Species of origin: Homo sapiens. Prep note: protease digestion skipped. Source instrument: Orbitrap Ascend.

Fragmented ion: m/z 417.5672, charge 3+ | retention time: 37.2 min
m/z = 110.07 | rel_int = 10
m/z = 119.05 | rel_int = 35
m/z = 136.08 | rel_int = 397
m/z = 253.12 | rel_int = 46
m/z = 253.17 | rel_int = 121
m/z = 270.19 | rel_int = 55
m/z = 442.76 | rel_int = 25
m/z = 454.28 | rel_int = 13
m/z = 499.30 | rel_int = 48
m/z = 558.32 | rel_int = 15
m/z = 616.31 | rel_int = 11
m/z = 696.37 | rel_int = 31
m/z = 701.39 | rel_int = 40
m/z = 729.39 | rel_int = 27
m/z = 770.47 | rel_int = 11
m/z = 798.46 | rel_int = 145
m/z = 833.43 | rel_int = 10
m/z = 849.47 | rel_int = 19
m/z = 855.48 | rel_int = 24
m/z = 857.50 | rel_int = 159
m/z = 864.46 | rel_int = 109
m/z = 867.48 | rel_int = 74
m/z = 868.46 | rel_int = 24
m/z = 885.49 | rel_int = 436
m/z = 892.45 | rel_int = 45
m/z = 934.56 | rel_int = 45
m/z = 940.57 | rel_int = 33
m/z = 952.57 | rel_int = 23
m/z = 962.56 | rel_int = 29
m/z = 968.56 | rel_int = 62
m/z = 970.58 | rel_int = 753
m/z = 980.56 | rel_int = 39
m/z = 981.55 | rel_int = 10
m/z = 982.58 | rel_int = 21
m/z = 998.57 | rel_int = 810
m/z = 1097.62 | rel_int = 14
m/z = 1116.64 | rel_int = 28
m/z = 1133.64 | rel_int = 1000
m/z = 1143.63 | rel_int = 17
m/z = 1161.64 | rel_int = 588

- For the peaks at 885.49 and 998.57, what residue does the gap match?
  Subtraction gives 113.08, which matches the residue mass of leucine or isoleucine (L/I) (113.08).

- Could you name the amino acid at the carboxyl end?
  That is alanine (A).

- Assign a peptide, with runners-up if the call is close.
  LRPSTSRSLYA (prob. 0.99)

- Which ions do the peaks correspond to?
  y2 at 253.12, y6 at 696.37, b2 at 270.19, b4 at 454.28, b7 at 798.46, b8 at 885.49, b9 at 998.57, b10 at 1161.64, b2-NH3 at 253.17, b8-H2O at 867.48, b8-NH3 at 868.46, b9-H2O at 980.56, b9-NH3 at 981.55, b10-H2O at 1143.63, a7 at 770.47, a8 at 857.50, a9 at 970.58, a10 at 1133.64, int(PSTSRS) at 616.31, imm(Y) at 136.08

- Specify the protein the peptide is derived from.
  Vimentin (VIM, P08670), residues 44 to 54.

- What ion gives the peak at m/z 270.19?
  Peak m/z 270.19 -> b2: the first 2 residues (LR), charge 1+.

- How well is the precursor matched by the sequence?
  By calculation the m/z is 417.5666, which means an error of +1.5 ppm.